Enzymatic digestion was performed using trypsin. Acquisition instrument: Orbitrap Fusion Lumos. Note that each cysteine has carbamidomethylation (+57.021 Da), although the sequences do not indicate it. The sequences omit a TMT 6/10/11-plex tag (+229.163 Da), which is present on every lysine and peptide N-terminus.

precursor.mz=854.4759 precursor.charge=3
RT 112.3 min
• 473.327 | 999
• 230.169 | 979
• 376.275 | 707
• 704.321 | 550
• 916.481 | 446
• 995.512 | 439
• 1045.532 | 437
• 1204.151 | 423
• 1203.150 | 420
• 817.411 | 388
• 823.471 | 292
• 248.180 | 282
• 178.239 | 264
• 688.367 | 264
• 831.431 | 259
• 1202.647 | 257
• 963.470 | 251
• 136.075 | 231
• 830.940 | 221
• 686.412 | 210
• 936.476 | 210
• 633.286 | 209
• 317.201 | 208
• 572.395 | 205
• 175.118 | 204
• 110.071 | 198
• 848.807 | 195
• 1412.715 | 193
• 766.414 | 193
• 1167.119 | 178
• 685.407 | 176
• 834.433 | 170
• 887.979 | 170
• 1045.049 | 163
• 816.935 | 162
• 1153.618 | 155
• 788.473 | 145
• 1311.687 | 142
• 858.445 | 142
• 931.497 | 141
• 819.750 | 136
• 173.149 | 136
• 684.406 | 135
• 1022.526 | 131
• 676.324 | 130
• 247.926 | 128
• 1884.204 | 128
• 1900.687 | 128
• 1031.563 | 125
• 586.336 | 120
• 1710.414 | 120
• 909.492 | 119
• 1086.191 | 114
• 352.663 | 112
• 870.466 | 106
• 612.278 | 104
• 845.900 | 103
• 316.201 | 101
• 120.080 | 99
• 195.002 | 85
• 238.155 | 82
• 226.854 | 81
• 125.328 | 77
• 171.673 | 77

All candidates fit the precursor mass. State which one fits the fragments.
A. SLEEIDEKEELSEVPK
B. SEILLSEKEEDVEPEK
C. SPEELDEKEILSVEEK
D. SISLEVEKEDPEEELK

Answer: A, SLEEIDEKEELSEVPK.

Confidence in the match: 99%
Peak labels:
230.169,whole tag
317.201,b1
376.275,y1
473.327,y2
572.395,y3
684.406,y4-NH3
688.367,b4
766.414,b9^2+
788.473,y5
823.471,y10^2+
830.940,b10^2+
831.431,b10^2+ iso1
848.807,p-NH3^3+
916.481,b6
995.512,b13^2+
1045.049,b14^2+
1045.532,b7